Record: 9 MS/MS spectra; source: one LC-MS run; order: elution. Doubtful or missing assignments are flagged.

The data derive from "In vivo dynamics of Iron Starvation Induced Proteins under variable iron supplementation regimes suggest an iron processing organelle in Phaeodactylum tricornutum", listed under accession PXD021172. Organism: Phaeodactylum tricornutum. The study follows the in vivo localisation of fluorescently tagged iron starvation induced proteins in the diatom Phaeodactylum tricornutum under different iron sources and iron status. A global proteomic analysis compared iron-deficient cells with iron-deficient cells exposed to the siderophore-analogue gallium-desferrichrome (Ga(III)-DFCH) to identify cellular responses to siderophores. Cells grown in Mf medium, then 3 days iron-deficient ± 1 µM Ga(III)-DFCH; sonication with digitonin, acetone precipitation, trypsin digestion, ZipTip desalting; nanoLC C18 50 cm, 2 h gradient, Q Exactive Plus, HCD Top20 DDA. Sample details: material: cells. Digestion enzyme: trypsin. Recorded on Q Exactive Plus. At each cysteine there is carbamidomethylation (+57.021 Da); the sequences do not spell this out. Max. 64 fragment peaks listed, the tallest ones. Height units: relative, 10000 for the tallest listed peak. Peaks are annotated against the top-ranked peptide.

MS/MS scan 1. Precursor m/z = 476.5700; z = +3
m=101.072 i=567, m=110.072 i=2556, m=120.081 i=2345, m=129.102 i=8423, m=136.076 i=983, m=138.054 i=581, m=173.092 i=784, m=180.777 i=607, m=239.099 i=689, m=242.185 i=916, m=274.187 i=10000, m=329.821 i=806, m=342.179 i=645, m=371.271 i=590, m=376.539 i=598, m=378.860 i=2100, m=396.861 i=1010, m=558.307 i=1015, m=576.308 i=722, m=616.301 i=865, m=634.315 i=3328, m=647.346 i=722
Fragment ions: 101.07 [imm Q] | 120.08 [imm F] | 173.09 [int. TA] | 274.19 [y_2] | 558.31 [b_5-H2O] | 576.31 [b_5] | 616.30 [y_6-H2O] | 634.32 [y_6] | 647.35 [b_6]
ID: KFAQTAM(+15.99)GTSDVR - probable
Modifications: oxidation on M7 | Bond coverage: 4 of 12 | Neutral mass: 1426.688 Da

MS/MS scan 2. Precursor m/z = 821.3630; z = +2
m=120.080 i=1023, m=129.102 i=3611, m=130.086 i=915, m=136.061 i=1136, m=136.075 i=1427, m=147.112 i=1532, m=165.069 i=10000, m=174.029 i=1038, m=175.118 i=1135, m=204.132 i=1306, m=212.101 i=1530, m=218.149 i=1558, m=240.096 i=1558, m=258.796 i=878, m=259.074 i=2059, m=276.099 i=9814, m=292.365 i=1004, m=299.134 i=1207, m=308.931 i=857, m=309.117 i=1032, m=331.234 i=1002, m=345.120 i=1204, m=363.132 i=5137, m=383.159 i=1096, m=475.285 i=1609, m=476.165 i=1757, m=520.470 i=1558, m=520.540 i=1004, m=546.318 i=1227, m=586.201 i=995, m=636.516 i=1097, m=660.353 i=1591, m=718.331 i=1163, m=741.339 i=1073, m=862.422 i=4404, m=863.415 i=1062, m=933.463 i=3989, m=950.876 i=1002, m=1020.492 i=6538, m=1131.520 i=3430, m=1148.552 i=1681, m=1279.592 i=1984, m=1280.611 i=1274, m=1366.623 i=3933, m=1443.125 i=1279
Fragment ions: 129.10 [y_1-H2O] | 130.09 [y_1-NH3] | 147.11 [y_1] | 212.10 [b_2-CH4SO] | 218.15 [y_2] | 259.07 [b_2-NH3] | 276.10 [b_2] | 299.13 [b_3-CH4SO] | 331.23 [y_3] | 345.12 [b_3-H2O] | 363.13 [b_3] | 475.29 [y_5] | 476.17 [b_4-H2O] | 546.32 [y_6] | 862.42 [y_9] | 933.46 [y_10] | 1020.49 [y_11] | 1131.52 [y_12-NH3] | 1148.55 [y_12] | 1279.59 [y_13] | 1366.62 [y_14]
ID: M(+15.99)QSMQSASDNAGSLAK - secure
Modifications: oxidation on M1 | Bond coverage: 11 of 15 | Neutral mass: 1640.711 Da

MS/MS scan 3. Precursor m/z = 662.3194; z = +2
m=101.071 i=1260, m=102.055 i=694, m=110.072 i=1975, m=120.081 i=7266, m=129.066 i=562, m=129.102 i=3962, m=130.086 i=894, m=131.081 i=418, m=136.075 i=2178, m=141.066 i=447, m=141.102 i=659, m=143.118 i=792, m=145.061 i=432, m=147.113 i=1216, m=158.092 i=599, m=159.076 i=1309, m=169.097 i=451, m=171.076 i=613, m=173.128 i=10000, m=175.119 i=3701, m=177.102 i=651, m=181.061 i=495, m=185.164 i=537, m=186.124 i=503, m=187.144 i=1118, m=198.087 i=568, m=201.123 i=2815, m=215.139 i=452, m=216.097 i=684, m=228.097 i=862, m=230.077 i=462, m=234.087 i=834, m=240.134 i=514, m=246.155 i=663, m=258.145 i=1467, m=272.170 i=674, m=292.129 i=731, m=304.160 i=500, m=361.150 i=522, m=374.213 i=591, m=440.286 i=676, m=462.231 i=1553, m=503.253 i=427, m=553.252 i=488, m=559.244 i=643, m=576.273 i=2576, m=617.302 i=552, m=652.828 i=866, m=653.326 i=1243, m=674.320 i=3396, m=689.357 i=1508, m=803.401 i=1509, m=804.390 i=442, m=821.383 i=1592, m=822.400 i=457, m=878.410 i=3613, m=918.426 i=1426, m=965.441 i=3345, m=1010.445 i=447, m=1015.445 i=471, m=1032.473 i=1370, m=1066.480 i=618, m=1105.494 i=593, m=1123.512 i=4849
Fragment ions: 101.07 [imm Q] | 102.06 [imm E] | 120.08 [imm F] | 131.08 [int. GT-CO] | 141.07 [int. GT-H2O] | 145.06 [int. SG] | 158.09 [y_1-NH3] | 159.08 [int. GT] | 173.13 [a_2] | 175.12 [y_1] | 201.12 [b_2] | 240.13 [b_3-H2O] | 246.16 [y_2] | 258.15 [b_3] | 292.13 [int. SGF] | 374.21 [y_3] | 553.25 [y_11-H2O 2+] | 617.30 [y_5] | 674.32 [y_6] | 821.38 [b_9] | 878.41 [y_8] | 965.44 [y_9] | 1066.48 [y_10] | 1105.49 [y_11-H2O] | 1123.51 [y_11]
ID: SIGTSGFGNEQAR - secure
Modifications: none | Bond coverage: 10 of 12 | Neutral mass: 1322.624 Da

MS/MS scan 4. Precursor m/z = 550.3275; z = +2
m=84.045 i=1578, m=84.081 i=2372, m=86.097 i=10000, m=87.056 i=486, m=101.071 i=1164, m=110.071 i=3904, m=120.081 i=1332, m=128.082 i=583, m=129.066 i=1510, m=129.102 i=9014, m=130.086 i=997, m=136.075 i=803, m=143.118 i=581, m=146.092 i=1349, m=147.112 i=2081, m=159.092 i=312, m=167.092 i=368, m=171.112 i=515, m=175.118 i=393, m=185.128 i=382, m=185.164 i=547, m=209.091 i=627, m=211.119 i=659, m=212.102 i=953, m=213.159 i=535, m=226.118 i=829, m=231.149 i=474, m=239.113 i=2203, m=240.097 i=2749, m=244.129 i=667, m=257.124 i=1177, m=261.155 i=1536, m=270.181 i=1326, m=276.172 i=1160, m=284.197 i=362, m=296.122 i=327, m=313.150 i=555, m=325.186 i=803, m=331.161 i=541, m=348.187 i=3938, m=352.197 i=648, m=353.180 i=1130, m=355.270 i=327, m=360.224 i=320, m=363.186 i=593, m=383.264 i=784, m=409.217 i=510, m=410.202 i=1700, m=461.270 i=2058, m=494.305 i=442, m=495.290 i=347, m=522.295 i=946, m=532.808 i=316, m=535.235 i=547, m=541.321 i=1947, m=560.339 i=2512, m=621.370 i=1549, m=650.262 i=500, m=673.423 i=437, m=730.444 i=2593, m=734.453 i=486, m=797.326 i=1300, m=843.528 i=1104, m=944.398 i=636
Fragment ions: 84.05 [imm Q-NH3] | 84.08 [imm K-NH3] | 86.10 [imm L/I] | 87.06 [imm N] | 101.07 [a_1] | 129.10 [y_1-H2O] | 130.09 [y_1-NH3] | 143.12 [int. IG-CO] | 147.11 [y_1] | 171.11 [int. IG] | 185.16 [int. IV-CO] | 213.16 [int. IV] | 239.11 [b_2-H2O] | 240.10 [b_2-NH3] | 244.13 [y_2-NH3] | 257.12 [b_2] | 261.16 [y_2] | 270.18 [int. GIV] | 284.20 [int. IGI] | 331.16 [y_3-NH3] | 348.19 [y_3] | 352.20 [b_3-H2O] | 353.18 [b_3-NH3] | 383.26 [int. IGIV] | 409.22 [b_4-H2O] | 410.20 [b_4-NH3] | 461.27 [y_4] | 541.32 [parent-H2O 2+] | 560.34 [y_5] | 621.37 [b_6-H2O] | 673.42 [y_6] | 730.44 [y_7] | 734.45 [b_7-H2O] | 843.53 [y_8]
ID: QQIGIVISNK - secure
Modifications: none | Bond coverage: 8 of 9 | Neutral mass: 1098.640 Da

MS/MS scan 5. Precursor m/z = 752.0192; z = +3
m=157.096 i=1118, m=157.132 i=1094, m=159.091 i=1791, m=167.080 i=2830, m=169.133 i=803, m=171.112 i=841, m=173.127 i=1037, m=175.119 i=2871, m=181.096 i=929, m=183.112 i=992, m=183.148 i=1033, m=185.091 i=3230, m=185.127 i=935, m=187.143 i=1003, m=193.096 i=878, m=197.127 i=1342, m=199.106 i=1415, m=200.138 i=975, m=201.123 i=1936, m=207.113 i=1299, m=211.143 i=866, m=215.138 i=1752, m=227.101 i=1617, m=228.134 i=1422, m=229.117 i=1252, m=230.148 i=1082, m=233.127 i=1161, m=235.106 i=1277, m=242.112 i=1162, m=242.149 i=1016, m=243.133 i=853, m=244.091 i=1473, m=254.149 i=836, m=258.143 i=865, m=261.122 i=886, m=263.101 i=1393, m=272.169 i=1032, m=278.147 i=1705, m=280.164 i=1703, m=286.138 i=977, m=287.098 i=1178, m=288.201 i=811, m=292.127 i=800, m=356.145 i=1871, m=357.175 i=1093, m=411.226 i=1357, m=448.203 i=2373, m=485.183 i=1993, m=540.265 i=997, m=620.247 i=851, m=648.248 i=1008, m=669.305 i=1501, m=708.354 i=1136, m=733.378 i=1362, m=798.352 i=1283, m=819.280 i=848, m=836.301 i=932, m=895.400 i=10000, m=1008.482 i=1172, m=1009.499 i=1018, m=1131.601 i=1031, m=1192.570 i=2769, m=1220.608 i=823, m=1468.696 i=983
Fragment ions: 230.15 [y_2-H2O] | 292.13 [a_3] | 356.15 [int. PEE] | 357.18 [int. NEL] | 411.23 [y_3] | 448.20 [y_7 2+] | 485.18 [int. PEEE] | 540.27 [y_4] | 648.25 [int. PEEEY] | 669.31 [y_5] | 798.35 [y_6] | 819.28 [b_8-NH3] | 836.30 [b_8] | 895.40 [y_7] | 1008.48 [y_8] | 1192.57 [y_10]
ID: GDFDSANELLPSIPEEEYTK - probable
Modifications: none | Bond coverage: 8 of 19 | Neutral mass: 2253.036 Da

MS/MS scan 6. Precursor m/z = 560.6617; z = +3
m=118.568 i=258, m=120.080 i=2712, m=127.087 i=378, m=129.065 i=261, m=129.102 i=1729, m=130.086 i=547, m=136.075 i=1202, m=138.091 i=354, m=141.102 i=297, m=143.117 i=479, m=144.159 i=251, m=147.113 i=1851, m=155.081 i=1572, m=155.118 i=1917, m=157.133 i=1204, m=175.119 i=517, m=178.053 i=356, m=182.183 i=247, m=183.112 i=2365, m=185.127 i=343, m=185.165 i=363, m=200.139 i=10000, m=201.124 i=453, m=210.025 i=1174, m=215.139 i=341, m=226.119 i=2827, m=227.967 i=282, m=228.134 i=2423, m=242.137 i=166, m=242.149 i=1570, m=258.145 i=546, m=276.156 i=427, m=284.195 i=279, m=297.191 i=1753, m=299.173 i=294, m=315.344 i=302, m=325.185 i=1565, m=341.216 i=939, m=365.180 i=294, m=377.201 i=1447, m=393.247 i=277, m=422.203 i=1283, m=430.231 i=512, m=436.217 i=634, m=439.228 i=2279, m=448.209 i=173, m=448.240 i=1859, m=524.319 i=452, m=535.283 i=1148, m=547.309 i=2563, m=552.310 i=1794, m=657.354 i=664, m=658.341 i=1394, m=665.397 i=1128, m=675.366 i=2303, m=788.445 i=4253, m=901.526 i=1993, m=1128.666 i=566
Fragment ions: 127.09 [int. PG-CO] | 129.07 [int. GA] | 129.10 [y_1-H2O] | 130.09 [y_1-NH3] | 147.11 [y_1] | 155.08 [int. PG] | 200.14 [a_2] | 226.12 [int. PGA] | 228.13 [b_2] | 242.15 [int. LQ] | 258.15 [y_2-H2O] | 276.16 [y_2] | 297.19 [a_3] | 299.17 [int. QVA] | 325.19 [b_3] | 341.22 [int. NLL] | 365.18 [b_4-NH3] | 377.20 [y_3] | 430.23 [y_4-H2O] | 436.22 [b_5-NH3] | 439.23 [int. PGAVN] | 448.24 [y_4] | 524.32 [a_6] | 535.28 [b_6-NH3] | 547.31 [y_5] | 552.31 [b_6] | 657.35 [y_6-H2O] | 658.34 [y_6-NH3] | 675.37 [y_6] | 788.45 [y_7] | 901.53 [y_8] | 1128.67 [y_10]
ID: NLPGAVNLLLQVATEK - secure
Modifications: none | Bond coverage: 11 of 15 | Neutral mass: 1678.963 Da

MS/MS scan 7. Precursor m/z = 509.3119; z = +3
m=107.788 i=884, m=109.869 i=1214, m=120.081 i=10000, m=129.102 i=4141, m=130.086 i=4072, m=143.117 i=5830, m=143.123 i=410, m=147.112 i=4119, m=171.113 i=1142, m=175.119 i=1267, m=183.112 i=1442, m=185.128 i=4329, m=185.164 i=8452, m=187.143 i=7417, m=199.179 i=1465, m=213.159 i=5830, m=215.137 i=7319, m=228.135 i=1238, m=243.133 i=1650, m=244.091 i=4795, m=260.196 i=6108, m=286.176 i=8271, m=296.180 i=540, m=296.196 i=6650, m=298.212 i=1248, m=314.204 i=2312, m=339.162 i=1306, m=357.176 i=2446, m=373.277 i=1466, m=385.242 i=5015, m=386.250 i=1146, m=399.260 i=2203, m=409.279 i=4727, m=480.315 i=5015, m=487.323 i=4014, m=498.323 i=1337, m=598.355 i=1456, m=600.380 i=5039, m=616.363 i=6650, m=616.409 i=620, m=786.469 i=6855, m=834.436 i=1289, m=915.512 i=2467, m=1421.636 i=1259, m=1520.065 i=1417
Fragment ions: 129.10 [y_1-H2O] | 130.09 [y_1-NH3] | 143.12 [int. GL-CO] | 147.11 [y_1] | 171.11 [int. GL] | 185.13 [int. IA] | 185.16 [a_2] | 187.14 [y_3 2+] | 213.16 [b_2] | 215.14 [int. TI] | 228.14 [int. NI] | 243.13 [int. LE] | 244.09 [int. EN] | 260.20 [y_2] | 286.18 [int. TIA] | 296.20 [b_3-H2O] | 298.21 [int. IAL] | 314.20 [b_3] | 339.16 [int. LEN-H2O] | 357.18 [int. LEN] | 373.28 [y_3] | 385.24 [int. VTIA] | 399.26 [int. TIAL] | 409.28 [b_4-H2O] | 480.32 [b_5-H2O] | 487.32 [y_4] | 498.32 [b_5] | 598.36 [y_5-H2O] | 616.36 [y_5] | 786.47 [y_7] | 915.51 [y_8]
ID: IVTIALEGLENILK - secure
Modifications: none | Bond coverage: 10 of 13 | Neutral mass: 1524.914 Da

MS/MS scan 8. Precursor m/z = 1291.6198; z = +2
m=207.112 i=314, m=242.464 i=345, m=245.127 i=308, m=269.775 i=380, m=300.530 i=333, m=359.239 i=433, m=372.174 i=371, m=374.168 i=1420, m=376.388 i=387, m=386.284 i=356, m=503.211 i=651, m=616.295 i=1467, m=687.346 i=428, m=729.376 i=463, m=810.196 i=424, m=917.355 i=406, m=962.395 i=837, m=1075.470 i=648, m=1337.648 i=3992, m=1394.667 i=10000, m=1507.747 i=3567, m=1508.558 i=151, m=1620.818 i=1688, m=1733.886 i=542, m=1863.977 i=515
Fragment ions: 245.13 [int. PF] | 359.24 [y_3] | 372.17 [int. EEL] | 374.17 [int. PFE] | 503.21 [int. PFEE] | 616.30 [int. PFEEL] | 729.38 [int. PFEELL] | 962.40 [b_8] | 1075.47 [b_9] | 1337.65 [y_11] | 1394.67 [y_12] | 1507.75 [y_13] | 1620.82 [y_14]
ID: ACDPFEELLLGPTYCSQEILAR - uncertain
Neutral mass: 2581.225 Da

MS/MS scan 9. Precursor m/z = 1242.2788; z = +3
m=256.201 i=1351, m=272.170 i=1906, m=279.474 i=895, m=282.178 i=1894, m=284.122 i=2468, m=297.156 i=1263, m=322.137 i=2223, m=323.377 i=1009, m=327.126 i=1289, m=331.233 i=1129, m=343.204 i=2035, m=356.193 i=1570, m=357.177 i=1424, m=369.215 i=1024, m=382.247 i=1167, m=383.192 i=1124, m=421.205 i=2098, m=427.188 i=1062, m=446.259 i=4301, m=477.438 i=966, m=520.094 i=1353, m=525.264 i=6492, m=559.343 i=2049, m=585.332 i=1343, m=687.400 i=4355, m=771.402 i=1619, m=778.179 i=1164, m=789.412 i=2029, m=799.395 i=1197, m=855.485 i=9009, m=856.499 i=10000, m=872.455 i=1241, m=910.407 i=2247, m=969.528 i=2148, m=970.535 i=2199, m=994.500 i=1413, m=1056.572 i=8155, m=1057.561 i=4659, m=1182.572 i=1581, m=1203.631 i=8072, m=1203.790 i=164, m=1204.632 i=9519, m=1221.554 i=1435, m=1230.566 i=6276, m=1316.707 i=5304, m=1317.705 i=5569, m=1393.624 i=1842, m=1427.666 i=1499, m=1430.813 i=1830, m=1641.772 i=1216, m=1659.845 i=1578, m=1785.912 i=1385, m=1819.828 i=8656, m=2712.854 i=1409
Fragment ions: 282.18 [b_3-H2O] | 297.16 [int. PAGA] | 322.14 [int. SYA] | 331.23 [y_3] | 356.19 [int. LNQ] | 357.18 [int. GALD] | 421.21 [int. VSYA] | 446.26 [y_4] | 525.26 [int. PAGALD] | 559.34 [y_5] | 687.40 [y_7] | 789.41 [b_8-H2O] | 855.49 [y_9] | 969.53 [y_10] | 970.54 [y_10 iso1] | 1056.57 [y_11] | 1203.63 [y_12] | 1204.63 [y_12 iso1] | 1316.71 [y_13] | 1317.71 [y_13 iso1]
ID: IVSYASSVGFQM(+15.99)DYTQM(+15.99)LNQLLFSNPAGALDLAK - probable
Modifications: oxidation on M12 and oxidation on M17 | Bond coverage: 9 of 33 | Neutral mass: 3723.815 Da